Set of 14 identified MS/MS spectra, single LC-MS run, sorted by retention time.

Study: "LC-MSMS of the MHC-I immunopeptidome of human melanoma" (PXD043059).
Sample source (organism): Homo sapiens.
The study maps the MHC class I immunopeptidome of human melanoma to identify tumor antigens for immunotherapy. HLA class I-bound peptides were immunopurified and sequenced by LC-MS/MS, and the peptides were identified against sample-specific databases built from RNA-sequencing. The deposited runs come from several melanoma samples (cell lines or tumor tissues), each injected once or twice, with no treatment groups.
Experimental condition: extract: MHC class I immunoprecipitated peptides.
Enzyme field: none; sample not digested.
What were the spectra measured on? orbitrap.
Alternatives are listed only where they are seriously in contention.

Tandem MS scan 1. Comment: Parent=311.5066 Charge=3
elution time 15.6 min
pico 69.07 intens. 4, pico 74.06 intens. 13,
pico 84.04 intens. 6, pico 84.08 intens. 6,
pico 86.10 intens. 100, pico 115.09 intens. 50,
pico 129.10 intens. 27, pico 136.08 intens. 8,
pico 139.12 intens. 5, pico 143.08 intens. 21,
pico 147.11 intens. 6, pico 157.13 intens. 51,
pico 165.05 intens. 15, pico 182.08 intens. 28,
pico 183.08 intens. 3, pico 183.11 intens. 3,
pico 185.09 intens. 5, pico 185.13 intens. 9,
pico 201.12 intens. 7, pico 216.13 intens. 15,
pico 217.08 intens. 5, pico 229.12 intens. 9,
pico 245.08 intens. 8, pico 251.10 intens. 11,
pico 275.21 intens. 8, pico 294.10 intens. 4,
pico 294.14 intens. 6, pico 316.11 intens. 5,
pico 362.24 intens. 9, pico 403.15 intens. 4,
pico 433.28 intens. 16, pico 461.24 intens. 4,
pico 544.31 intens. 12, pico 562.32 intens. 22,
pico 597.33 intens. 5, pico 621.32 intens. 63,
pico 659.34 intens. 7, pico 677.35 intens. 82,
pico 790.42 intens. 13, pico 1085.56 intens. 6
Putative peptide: AAIDEASKK [0.99]
Error: +0.5 ppm
Intensity explained: 73%
Taxon: Bos taurus
Matched peaks: [(147.11, "y1"), (74.06, "y1++"), (275.21, "y2"), (362.24, "y3"), (433.28, "y4"), (562.32, "y5"), (677.35, "y6"), (143.08, "b2"), (129.10, "y1-H2O"), (544.31, "y5-H2O"), (659.34, "y6-H2O"), (115.09, "a2"), (157.13, "AI-CO internal"), (185.13, "AI internal"), (201.12, "ID-CO internal"), (216.13, "SK internal"), (217.08, "DE-CO internal"), (229.12, "ID internal"), (245.08, "DE internal"), (316.11, "DEA internal"), (403.15, "DEAS internal"), (84.04, "imm E-H2O"), (84.08, "imm K-NH3"), (86.10, "imm L/I")]

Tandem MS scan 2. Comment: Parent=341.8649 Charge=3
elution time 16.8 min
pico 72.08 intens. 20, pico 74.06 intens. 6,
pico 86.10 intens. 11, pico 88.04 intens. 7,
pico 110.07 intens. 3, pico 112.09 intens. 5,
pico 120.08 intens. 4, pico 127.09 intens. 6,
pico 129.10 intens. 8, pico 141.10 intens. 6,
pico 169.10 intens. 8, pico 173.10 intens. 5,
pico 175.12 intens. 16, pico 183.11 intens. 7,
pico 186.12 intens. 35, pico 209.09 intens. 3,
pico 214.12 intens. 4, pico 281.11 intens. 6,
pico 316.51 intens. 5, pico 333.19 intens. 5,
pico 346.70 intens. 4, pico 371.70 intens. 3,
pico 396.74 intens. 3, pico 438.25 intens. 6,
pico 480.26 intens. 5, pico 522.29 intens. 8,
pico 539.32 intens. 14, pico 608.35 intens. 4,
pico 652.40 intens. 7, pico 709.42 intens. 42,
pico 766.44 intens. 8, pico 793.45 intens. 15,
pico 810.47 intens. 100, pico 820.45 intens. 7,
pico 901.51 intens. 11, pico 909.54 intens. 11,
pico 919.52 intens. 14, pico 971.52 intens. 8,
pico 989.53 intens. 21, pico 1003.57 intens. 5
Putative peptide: NVTGIAHRR [0.99]
Error: -0.5 ppm
Intensity explained: 65%
Taxon: Homo sapiens
Matched peaks: [(175.12, "y1"), (539.32, "y4"), (652.40, "y5"), (709.42, "y6"), (810.47, "y7"), (909.54, "y8"), (214.12, "b2"), (522.29, "y4-NH3"), (346.70, "y6-NH3++"), (793.45, "y7-NH3"), (396.74, "y7-H2O++"), (186.12, "a2"), (72.08, "imm V"), (74.06, "imm T"), (86.10, "imm L/I"), (110.07, "imm H"), (112.09, "imm R-NH3")]

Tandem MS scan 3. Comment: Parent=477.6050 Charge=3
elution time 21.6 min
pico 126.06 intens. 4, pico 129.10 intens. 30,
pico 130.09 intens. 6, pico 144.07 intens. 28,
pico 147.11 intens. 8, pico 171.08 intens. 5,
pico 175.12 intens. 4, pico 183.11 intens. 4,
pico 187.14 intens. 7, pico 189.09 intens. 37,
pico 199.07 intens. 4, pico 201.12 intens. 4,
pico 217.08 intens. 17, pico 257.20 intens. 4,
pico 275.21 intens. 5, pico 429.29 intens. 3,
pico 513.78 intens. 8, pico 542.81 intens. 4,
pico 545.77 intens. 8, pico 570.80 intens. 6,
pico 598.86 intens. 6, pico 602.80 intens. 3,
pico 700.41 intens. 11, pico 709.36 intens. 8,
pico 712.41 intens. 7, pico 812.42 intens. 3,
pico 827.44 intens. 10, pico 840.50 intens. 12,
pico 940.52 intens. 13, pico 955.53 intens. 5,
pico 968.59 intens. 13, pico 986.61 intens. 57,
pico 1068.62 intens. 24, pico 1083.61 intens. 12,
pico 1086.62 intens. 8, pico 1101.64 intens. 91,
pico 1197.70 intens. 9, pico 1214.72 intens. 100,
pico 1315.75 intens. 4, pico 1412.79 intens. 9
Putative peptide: DTIDERAINKKK [0.99]
Error: +3.0 ppm
Intensity explained: 63%
Matched peaks: [(147.11, "y1"), (275.21, "y2"), (429.29, "y7++"), (986.61, "y8"), (1101.64, "y9"), (1214.72, "y10"), (217.08, "b2"), (129.10, "y1-H2O"), (130.09, "y1-NH3"), (257.20, "y2-H2O"), (542.81, "y9-NH3++"), (1197.70, "y10-NH3"), (598.86, "y10-H2O++"), (199.07, "b2-H2O"), (189.09, "a2")]

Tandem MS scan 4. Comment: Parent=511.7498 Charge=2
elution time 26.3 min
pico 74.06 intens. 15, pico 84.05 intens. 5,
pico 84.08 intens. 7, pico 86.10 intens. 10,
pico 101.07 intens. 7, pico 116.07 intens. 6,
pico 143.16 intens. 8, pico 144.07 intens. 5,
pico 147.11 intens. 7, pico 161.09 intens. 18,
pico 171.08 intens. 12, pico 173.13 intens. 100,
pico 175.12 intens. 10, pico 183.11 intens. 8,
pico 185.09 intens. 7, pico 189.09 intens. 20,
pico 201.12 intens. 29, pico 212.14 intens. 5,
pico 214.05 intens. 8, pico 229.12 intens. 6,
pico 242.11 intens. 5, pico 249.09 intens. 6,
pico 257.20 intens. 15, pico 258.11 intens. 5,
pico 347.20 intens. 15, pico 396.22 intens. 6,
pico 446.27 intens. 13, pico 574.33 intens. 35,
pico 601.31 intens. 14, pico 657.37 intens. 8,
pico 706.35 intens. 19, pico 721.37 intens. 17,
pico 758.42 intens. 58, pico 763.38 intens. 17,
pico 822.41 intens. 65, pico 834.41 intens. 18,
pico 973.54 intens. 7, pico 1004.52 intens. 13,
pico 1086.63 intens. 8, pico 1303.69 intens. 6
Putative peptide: TSAGPNSFNK [0.90]
Error: +2.1 ppm
Intensity explained: 22%
Taxon: Homo sapiens
Matched peaks: [(147.11, "y1"), (706.35, "y6"), (763.38, "y7"), (834.41, "y8"), (189.09, "b2"), (171.08, "b2-H2O"), (242.11, "b3-H2O"), (74.06, "a1"), (161.09, "a2"), (84.08, "imm K-NH3")]

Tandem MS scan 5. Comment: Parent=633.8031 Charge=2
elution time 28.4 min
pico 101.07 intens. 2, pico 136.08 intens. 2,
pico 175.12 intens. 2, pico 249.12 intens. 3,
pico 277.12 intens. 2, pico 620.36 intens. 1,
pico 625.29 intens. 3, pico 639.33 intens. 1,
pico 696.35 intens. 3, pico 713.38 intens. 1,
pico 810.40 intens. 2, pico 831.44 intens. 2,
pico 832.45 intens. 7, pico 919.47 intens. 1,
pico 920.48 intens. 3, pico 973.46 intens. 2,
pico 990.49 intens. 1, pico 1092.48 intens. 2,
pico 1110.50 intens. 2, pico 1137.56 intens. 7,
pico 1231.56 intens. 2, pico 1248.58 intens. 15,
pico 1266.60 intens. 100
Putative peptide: EFYNGPNRNR [0.90]
Error: +1.2 ppm
Intensity explained: 79%
Taxon: Homo sapiens
Matched peaks: [(175.12, "y1"), (713.38, "y6"), (990.49, "y8"), (1137.56, "y9"), (277.12, "b2"), (1092.48, "b9"), (639.33, "y5-NH3"), (696.35, "y6-NH3"), (810.40, "y7-NH3"), (973.46, "y8-NH3"), (249.12, "a2"), (625.29, "p-NH3++"), (1266.60, "p"), (136.08, "imm Y")]

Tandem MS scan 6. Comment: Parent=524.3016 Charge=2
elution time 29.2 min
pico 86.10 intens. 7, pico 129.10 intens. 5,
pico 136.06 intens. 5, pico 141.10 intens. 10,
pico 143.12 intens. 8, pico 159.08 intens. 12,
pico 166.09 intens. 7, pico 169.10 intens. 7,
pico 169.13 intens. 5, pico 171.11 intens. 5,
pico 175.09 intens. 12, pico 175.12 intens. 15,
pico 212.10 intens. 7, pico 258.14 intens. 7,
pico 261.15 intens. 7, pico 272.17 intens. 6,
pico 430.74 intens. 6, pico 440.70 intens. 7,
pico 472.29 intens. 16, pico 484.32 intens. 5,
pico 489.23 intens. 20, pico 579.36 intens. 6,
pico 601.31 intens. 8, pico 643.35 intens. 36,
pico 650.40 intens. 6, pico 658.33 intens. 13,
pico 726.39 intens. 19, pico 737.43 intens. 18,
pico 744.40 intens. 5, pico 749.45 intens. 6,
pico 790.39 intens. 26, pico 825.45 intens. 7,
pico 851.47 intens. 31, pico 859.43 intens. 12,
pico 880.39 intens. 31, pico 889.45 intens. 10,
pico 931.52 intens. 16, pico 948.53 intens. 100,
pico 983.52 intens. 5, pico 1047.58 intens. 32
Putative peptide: VPNSAIYKR [0.99]
Error: +1.3 ppm
Intensity explained: 34%
Taxon: Homo sapiens
Matched peaks: [(175.12, "y1"), (579.36, "y4"), (650.40, "y5"), (737.43, "y6"), (851.47, "y7"), (948.53, "y8"), (169.13, "a2"), (86.10, "imm L/I")]

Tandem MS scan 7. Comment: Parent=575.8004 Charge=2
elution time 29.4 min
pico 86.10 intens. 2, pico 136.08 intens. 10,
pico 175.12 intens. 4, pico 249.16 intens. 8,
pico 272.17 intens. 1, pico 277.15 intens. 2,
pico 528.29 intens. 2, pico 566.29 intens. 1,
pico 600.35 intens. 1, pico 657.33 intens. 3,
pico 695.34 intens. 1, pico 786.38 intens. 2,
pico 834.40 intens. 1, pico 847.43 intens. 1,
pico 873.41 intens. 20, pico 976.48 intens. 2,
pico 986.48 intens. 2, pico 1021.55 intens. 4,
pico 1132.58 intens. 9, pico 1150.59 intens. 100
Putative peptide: EAVREVYER [0.90]
Error: +7.3 ppm
Intensity explained: 70%
Taxon: Homo sapiens
Matched peaks: [(175.12, "y1"), (566.29, "y4"), (695.34, "y5"), (1021.55, "y8"), (847.43, "b7"), (976.48, "b8"), (834.40, "y6-NH3"), (1150.59, "p"), (136.08, "imm Y")]
Likely also present: YLSEEQQPR (2+), giving y2 272.17, b2 277.15, y4 528.29, y5 657.33, y6 786.38, y7 873.41

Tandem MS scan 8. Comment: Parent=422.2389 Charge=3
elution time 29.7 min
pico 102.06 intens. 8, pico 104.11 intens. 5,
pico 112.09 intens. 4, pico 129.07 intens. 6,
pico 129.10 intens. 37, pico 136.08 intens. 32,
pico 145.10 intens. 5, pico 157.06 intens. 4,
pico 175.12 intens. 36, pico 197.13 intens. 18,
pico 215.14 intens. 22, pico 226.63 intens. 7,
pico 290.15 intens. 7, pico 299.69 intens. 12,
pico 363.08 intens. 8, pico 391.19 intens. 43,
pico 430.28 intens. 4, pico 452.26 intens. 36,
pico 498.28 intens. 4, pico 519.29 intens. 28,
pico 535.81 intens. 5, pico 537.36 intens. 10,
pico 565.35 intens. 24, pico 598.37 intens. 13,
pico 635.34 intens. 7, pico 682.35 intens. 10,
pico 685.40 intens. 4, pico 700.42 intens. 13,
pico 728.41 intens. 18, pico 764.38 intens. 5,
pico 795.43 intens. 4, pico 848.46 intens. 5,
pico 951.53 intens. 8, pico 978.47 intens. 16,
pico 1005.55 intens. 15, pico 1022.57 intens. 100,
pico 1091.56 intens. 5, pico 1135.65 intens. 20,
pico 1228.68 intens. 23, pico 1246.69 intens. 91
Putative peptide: EIARIYKTDR [0.99]
Error: +1.1 ppm
Intensity explained: 59%
Matched peaks: [(175.12, "y1"), (290.15, "y2"), (391.19, "y3"), (519.29, "y4"), (682.35, "y5"), (795.43, "y6"), (951.53, "y7"), (1022.57, "y8"), (1135.65, "y9"), (1005.55, "y8-NH3"), (452.26, "b4-H2O"), (226.63, "b4-H2O++"), (565.35, "b5-H2O"), (728.41, "b6-H2O"), (102.06, "a1"), (215.14, "a2"), (112.09, "imm R-NH3"), (136.08, "imm Y")]
Likely also present: ATIDVEHSHVR (3+), giving y4 498.28, y5 635.34, y6 764.38, y8 978.47, y9 1091.56

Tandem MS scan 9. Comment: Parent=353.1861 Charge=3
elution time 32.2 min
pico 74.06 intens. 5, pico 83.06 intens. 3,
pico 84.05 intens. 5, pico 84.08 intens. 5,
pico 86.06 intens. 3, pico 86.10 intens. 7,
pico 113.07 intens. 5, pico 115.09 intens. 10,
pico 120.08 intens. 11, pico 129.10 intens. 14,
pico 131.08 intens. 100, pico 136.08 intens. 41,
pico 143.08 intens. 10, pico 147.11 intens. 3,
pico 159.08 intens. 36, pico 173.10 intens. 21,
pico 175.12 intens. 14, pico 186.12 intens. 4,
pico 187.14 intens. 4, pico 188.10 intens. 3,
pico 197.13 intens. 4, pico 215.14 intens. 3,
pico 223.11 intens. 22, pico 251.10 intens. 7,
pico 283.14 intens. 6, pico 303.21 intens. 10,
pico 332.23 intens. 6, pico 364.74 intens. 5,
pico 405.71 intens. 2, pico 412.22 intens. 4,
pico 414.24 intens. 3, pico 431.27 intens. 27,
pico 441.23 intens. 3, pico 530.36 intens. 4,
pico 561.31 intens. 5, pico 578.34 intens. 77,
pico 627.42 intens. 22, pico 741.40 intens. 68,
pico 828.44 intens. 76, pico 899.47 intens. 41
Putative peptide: SAASYFQKR [0.99]
Error: +1.2 ppm
Intensity explained: 82%
Taxon: Homo sapiens
Matched peaks: [(175.12, "y1"), (303.21, "y2"), (431.27, "y3"), (578.34, "y4"), (741.40, "y5"), (828.44, "y6"), (899.47, "y7"), (159.08, "b2"), (414.24, "y3-NH3"), (561.31, "y4-NH3"), (405.71, "y6-H2O++"), (441.23, "y7-H2O++"), (131.08, "a2"), (115.09, "AA-CO internal"), (143.08, "AA internal"), (223.11, "SY-CO internal"), (251.10, "SY internal"), (84.05, "imm Q-NH3"), (84.08, "imm K-NH3"), (120.08, "imm F"), (136.08, "imm Y")]

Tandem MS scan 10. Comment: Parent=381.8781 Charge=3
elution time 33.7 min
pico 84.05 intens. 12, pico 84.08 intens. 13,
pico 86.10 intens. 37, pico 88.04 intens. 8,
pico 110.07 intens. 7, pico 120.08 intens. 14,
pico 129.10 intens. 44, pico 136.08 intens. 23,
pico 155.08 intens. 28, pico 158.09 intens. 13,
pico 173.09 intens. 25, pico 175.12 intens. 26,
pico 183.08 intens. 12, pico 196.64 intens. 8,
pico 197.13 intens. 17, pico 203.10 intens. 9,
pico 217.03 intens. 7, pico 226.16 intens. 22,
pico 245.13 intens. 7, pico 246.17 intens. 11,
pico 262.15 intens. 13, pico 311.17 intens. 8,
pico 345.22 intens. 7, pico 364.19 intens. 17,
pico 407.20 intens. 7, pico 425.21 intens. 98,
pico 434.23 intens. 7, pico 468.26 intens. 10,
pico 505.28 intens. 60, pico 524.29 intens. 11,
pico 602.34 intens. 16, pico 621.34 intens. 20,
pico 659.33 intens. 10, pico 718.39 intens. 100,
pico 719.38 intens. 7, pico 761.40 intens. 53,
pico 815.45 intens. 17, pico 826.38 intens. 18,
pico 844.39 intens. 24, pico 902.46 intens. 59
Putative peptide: EAPKPPVYSR [0.99]
Error: +3.5 ppm
Intensity explained: 54%
Taxon: Homo sapiens
Matched peaks: [(175.12, "y1"), (262.15, "y2"), (425.21, "y3"), (524.29, "y4"), (621.34, "y5"), (311.17, "y5++"), (718.39, "y6"), (158.09, "y1-NH3"), (245.13, "y2-NH3"), (407.20, "y3-H2O"), (183.08, "b2-H2O"), (505.28, "b5-H2O"), (173.09, "a2"), (197.13, "PV internal"), (226.16, "PK internal"), (84.05, "imm E-H2O"), (84.08, "imm K-NH3"), (136.08, "imm Y")]

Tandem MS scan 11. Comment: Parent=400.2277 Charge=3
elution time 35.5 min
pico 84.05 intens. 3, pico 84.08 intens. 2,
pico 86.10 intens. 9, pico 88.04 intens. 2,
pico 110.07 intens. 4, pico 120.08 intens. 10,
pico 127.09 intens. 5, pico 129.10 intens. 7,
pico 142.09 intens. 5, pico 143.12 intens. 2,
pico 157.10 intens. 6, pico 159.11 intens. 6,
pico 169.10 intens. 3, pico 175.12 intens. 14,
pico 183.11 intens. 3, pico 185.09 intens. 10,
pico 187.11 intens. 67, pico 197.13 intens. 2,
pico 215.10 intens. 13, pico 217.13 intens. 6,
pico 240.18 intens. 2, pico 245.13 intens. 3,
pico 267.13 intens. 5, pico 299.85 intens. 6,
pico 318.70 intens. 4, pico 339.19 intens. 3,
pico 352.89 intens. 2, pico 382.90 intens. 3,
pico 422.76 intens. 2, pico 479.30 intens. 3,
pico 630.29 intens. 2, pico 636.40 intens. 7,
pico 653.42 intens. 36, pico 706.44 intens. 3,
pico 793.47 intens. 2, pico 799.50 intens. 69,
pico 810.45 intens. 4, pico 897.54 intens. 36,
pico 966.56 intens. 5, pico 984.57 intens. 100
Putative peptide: DVSPFPPRKR [0.90]
Error: -0.5 ppm
Intensity explained: 69%
Taxon: Homo sapiens
Matched peaks: [(175.12, "y1"), (653.42, "y5"), (897.54, "y7"), (299.85, "y7+++"), (984.57, "y8"), (215.10, "b2"), (636.40, "y5-NH3"), (318.70, "y5-NH3++"), (966.56, "y8-H2O"), (88.04, "a1"), (187.11, "a2"), (157.10, "SP-CO internal"), (185.09, "SP internal"), (217.13, "PF-CO internal"), (245.13, "PF internal"), (84.08, "imm K-NH3"), (120.08, "imm F")]

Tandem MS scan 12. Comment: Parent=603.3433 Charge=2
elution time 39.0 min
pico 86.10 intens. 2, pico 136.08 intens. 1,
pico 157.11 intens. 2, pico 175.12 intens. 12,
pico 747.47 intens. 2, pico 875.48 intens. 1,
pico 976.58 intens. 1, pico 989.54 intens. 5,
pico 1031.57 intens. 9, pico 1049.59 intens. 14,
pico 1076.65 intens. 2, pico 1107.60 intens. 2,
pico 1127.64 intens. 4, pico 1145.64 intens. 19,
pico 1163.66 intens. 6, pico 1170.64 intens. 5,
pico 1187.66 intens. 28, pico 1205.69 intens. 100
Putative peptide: ETVERIFRR [0.90]
Error: +3.6 ppm
Intensity explained: 60%
Taxon: Homo sapiens
Matched peaks: [(175.12, "y1"), (747.47, "y5"), (1076.65, "y8"), (875.48, "b7"), (1031.57, "b8"), (157.11, "y1-H2O"), (1205.69, "p"), (86.10, "imm L/I")]

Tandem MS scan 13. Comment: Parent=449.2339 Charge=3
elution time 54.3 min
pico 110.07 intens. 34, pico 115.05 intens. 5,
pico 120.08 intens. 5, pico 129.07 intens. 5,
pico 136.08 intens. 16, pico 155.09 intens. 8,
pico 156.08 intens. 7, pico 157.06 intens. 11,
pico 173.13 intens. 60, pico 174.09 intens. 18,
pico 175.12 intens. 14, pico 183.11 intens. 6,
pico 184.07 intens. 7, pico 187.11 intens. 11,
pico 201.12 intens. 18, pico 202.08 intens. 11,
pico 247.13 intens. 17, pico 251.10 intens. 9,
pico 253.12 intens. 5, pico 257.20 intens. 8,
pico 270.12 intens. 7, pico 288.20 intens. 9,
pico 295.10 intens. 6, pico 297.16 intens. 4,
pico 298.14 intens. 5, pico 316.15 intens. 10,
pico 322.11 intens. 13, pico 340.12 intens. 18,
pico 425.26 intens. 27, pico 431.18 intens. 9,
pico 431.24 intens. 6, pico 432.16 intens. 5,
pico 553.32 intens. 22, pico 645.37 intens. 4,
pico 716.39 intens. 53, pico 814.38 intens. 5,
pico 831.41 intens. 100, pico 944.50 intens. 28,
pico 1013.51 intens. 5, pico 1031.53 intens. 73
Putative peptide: NSISLDYQHLR [0.99]
Error: +0.9 ppm
Intensity explained: 77%
Taxon: Homo sapiens
Matched peaks: [(175.12, "y1"), (288.20, "y2"), (425.26, "y3"), (553.32, "y4"), (716.39, "y5"), (831.41, "y6"), (944.50, "y7"), (1031.53, "y8"), (202.08, "b2"), (814.38, "y6-NH3"), (1013.51, "y8-H2O"), (184.07, "b2-H2O"), (297.16, "b3-H2O"), (298.14, "b3-NH3"), (174.09, "a2"), (173.13, "SI-CO internal"), (183.11, "SI-H2O internal"), (201.12, "SI internal"), (316.15, "SLD internal"), (110.07, "imm H"), (136.08, "imm Y")]

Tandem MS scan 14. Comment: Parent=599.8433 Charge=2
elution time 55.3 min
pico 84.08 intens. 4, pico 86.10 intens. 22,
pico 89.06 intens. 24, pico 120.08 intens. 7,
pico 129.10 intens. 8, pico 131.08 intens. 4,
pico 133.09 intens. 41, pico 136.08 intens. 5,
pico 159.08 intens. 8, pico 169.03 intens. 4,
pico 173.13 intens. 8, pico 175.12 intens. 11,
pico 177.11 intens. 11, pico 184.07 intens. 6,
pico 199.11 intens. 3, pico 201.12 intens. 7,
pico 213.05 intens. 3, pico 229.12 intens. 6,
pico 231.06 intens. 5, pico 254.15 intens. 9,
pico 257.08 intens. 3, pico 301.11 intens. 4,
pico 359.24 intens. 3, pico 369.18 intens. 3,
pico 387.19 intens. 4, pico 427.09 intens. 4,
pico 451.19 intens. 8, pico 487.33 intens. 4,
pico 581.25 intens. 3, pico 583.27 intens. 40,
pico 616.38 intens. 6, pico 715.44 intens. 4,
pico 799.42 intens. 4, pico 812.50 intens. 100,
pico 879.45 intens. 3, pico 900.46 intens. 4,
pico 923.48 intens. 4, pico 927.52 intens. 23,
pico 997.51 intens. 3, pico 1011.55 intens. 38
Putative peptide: GTLDPVEKALR [0.99]
Error: +0.3 ppm
Intensity explained: 47%
Taxon: Homo sapiens
Matched peaks: [(175.12, "y1"), (359.24, "y3"), (487.33, "y4"), (616.38, "y5"), (715.44, "y6"), (812.50, "y7"), (927.52, "y8"), (159.08, "b2"), (387.19, "b4"), (254.15, "b3-H2O"), (369.18, "b4-H2O"), (131.08, "a2"), (201.12, "LD-CO internal"), (229.12, "LD internal"), (84.08, "imm K-NH3"), (86.10, "imm L/I")]